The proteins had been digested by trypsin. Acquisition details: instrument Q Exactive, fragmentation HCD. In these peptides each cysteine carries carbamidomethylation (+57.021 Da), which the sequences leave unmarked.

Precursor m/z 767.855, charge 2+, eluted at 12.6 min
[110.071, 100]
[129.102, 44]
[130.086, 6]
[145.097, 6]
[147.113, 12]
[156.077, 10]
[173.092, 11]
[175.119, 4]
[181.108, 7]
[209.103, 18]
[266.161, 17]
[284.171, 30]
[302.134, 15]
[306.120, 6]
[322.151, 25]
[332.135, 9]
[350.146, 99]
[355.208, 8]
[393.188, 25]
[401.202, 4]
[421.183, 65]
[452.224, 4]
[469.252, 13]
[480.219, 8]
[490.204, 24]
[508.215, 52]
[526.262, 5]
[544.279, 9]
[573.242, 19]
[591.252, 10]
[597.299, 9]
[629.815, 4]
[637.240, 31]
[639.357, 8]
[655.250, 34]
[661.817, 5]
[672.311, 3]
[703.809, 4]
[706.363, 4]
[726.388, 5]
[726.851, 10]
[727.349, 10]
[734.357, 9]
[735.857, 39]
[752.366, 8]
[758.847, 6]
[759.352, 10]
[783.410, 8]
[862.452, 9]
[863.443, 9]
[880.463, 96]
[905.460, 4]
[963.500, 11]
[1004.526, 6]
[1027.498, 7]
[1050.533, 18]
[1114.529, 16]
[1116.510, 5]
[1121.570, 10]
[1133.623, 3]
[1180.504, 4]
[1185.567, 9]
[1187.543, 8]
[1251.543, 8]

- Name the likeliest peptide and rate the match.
  #1 [Gln->pyro-Glu]-QTHASM[Oxidation]PGSGINAHK (prob. 99%)

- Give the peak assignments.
  147.113 [y1] | 284.171 [y2] | 355.208 [y3] | 469.252 [y4] | 639.357 [y6] | 726.388 [y7] | 783.410 [y8] | 880.463 [y9] | 1027.498 [y10] | 1114.529 [y11] | 1185.567 [y12] | 661.817 [y13²⁺] | 350.146 [b3] | 421.183 [b4] | 508.215 [b5] | 655.250 [b6] | 1180.504 [b12] | 1251.543 [b13] | 129.102 [y1-H2O] | 130.086 [y1-NH3] | 266.161 [y2-H2O] | 452.224 [y4-NH3] | 862.452 [y9-H2O] | 863.443 [y9-NH3] | 963.500 [y10-CH4SO] | 1050.533 [y11-CH4SO] | 1121.570 [y12-CH4SO] | 629.815 [y13-CH4SO²⁺] | 332.135 [b3-H2O] | 490.204 [b5-H2O] | 591.252 [b6-CH4SO] | 637.240 [b6-H2O] | 1116.510 [b12-CH4SO] | 1187.543 [b13-CH4SO] | 322.151 [a3] | 393.188 [a4] | 480.219 [a5] | 735.857 [precursor-CH4SO²⁺] | 758.847 [precursor-H2O²⁺] | 181.108 [HA-CO internal] | 209.103 [HA internal] | 526.262 [PGSGIN internal] | 110.071 [imm. H] | 759.352 [precursor-H2O²⁺ isotope]

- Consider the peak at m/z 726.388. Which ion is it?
  m/z 726.388, ion y7, the last 7 residues (SGINAHK), charge 1+.

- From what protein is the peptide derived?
  Succinyl-diaminopimelate desuccinylase (COPRO5265_0246, B5Y767, Coprothermobacter proteolyticus), residues 212 to 226.